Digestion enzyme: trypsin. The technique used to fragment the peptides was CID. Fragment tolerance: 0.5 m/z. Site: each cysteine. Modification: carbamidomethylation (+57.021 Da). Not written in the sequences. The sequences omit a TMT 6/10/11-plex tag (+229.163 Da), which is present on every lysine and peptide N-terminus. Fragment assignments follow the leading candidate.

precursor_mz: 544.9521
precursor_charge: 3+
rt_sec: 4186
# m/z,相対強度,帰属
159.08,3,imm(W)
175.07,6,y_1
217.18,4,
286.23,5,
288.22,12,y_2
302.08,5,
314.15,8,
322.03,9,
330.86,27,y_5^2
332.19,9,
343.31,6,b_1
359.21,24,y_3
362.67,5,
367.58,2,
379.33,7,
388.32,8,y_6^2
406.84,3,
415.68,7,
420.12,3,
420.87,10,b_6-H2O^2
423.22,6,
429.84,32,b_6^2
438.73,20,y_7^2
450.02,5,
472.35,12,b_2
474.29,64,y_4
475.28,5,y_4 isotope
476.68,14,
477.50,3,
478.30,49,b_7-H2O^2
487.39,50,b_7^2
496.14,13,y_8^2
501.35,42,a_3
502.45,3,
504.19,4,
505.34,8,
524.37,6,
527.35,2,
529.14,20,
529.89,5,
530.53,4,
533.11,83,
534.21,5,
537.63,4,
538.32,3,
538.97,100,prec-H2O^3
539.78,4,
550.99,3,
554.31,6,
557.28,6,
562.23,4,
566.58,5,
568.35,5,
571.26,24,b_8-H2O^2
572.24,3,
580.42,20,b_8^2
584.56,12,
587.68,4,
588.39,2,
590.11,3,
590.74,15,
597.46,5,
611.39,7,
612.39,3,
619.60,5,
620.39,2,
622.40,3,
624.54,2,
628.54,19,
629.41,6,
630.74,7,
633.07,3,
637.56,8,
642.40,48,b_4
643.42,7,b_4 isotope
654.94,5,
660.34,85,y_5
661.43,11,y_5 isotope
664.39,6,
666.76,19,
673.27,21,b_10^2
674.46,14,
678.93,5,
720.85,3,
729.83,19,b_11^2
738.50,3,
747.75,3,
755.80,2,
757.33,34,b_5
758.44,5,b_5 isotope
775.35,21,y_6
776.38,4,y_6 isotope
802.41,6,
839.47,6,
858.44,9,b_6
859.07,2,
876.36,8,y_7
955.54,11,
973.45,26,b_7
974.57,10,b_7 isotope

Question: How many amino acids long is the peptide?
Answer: Number of residues: 12.

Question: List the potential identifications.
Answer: LEGLDTDWDALR
Probability: 0.99
Next best: nothing close

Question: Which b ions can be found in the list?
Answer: b1, b2, b4, b5, b6, b7, b8, b10 and b11.

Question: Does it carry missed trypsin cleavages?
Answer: No site was missed.